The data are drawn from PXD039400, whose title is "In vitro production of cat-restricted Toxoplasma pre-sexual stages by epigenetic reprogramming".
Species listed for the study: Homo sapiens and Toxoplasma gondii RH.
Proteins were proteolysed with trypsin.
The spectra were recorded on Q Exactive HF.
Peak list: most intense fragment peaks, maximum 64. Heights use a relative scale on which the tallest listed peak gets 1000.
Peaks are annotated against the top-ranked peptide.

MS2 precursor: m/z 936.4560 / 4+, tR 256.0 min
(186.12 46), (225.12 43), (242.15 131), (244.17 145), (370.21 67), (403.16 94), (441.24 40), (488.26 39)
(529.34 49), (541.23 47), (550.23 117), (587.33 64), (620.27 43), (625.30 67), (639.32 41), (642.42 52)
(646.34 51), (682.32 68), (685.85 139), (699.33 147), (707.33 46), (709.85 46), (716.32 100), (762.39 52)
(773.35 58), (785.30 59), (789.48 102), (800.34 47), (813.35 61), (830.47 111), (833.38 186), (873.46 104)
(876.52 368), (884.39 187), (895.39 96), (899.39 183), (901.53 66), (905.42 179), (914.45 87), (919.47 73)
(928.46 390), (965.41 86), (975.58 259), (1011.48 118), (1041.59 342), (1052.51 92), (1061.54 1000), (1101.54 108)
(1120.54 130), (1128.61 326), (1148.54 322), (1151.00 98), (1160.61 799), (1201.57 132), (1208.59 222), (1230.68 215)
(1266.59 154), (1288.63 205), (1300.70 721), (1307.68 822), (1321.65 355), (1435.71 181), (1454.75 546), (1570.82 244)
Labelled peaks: 244.17 y2; 529.34 y5; 642.42 y6; 789.48 y7; 876.52 y8; 975.58 y9; 1101.54 y33+++; 242.15 b2; 370.21 b3; 441.24 b4; 1266.59 b12; 1300.70 y12-H2O; 225.12 b2-NH3
Sequence: LQQASVSC(+57.02)ASHPSGDSSGKPAADADEDVVSFLTALPK
Certainty: 90%
Alternative assignments: none close
Modified residues: carbamidomethylation on C8
Molecular formula: C158H252N44O59S
Error: +4.2 ppm
Bonds covered: 10 of 36
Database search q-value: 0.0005
Observed mass: 3741.795 Da
Residues whose order the peaks leave open: L1-Q2, S5-P12, S13-V28, T33-L35, P36-K37